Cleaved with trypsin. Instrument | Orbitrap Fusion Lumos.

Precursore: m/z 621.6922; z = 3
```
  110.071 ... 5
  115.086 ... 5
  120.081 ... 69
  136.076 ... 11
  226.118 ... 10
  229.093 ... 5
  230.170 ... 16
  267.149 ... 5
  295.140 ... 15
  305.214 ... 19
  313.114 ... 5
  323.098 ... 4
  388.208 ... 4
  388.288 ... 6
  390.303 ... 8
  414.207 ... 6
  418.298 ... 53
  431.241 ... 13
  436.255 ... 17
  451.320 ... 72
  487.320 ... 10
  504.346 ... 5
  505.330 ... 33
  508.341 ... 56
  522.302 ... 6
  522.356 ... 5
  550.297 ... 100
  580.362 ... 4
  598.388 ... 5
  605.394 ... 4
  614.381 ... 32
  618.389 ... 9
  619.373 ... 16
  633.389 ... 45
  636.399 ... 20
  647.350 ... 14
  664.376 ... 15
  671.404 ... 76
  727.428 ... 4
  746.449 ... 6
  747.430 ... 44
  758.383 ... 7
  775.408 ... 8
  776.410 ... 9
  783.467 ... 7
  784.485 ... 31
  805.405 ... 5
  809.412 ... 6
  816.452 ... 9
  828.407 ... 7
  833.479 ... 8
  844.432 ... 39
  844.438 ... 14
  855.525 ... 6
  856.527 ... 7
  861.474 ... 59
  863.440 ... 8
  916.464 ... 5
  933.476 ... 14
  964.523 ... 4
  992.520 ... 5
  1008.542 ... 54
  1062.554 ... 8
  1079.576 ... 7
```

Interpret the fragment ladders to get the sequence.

Precursor record: m/z 621.6922 | charge 3+ | neutral mass 1862.055 Da.

y ladder from the C-terminus, baseline water + proton = 19.018:
y1 451.320: +432.302 = K(+304.21)
y2 614.381: +163.061 = Y
y3 671.404: +57.023 = G
y4 784.485: +113.081 = L/I
y5 855.525: +71.040 = A
Difference between MH+ and the last y ion: 1007.54 = a gap that this step does not resolve

We read the b series from the N-terminus, starting from a proton (1.007):
b1 418.298: +417.291 = L/I with the terminal +304.21
b2 505.330: +87.032 = S
b3 633.389: +128.059 = Q
b4 747.430: +114.041 = N
b5 861.474: +114.044 = N
b6 1008.542: +147.068 = F
b7 1079.576: +71.034 = A

[TMTpro]-LSQNNFALGYK[TMTpro] matches; calculated mass 1862.055 Da. Caveat: nothing in these steps tells L from I.

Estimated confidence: very strong, 99%
Fragment annotation: 120.081 = imm. F | 136.076 = imm. Y | 229.093 = int. NN | 305.214 = cleaved tag | 390.303 = a1 | 418.298 = b1 | 451.320 = y1 | 487.320 = b2-H2O | 505.330 = b2 | 605.394 = a3 | 614.381 = y2 | 633.389 = b3 | 671.404 = y3 | 747.430 = b4 | 784.485 = y4 | 833.479 = a5 | 855.525 = y5 | 861.474 = b5 | 1008.542 = b6 | 1062.554 = b7-NH3 | 1079.576 = b7
Further peaks fit a co-eluting peptide: [TMTpro]-MNPQSAFFQGK[TMTpro], charge 3, m/z 621.67; its peaks: 508.341 = y2 | 550.297 = b2 | 636.399 = y3 | 647.350 = b3 | 775.408 = b4 | 783.467 = y4 | 933.476 = b6